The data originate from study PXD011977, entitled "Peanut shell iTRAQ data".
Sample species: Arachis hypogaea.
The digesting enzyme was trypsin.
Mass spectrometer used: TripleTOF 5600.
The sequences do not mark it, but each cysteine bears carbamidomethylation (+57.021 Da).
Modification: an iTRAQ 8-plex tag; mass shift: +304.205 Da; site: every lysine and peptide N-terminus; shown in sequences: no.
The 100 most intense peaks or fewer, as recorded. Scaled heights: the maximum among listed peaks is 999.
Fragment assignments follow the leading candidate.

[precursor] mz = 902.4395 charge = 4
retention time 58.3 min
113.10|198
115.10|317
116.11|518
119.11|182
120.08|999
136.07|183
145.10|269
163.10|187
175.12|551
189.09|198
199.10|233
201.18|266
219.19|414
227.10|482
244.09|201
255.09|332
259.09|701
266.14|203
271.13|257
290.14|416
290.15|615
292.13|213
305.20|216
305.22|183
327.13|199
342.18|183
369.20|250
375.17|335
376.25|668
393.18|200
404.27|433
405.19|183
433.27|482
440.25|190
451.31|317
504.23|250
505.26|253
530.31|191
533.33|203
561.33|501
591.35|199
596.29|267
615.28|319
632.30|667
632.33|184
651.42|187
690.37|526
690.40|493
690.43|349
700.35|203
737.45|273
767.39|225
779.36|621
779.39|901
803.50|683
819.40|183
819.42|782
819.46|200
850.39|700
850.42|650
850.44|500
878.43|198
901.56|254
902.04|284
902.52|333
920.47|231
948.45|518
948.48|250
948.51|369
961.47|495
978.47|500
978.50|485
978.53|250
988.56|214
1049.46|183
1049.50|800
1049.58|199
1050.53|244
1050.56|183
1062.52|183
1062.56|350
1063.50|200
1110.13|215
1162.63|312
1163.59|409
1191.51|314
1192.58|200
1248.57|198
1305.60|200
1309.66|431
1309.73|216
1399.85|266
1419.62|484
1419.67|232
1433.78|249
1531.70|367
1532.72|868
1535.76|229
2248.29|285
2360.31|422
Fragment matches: 1532.72 (b12); 1049.50 (y9); 819.42 (b5); 850.39 (y7); 376.25 (b1); 632.30 (y5); 779.36 (y6); 290.15 (y2); 175.12 (y1); 690.37 (b4); 116.11 (reporter); 948.45 (b6); 561.33 (b3); 978.47 (y8); 1419.62 (b11); 433.27 (b2); 1309.66 (y11); 615.28 (y5-NH3); 115.10 (reporter); 504.23 (y4); 1535.76 (y13); 292.13 (int. FSG); 533.33 (a3); 1305.60 (b10); 113.10 (reporter); 1248.57 (b9); 1062.52 (b7); 342.18 (int. GGNI); 119.11 (reporter)
Candidates, best first:
1. AGQEEENEGGNIFSGFTPEFLAQAFQVDDR (prob. 0.99)
Mods: only the fixed ones
Elemental formula: C151[13C]7H232N41[15N]O55
Calculated mass: 3605.6853 Da
Precursor mass error: +12.1 ppm
Intensity explained: 37%
Bonds covered: 21 of 29
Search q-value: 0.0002
Observed mass: 3605.729 Da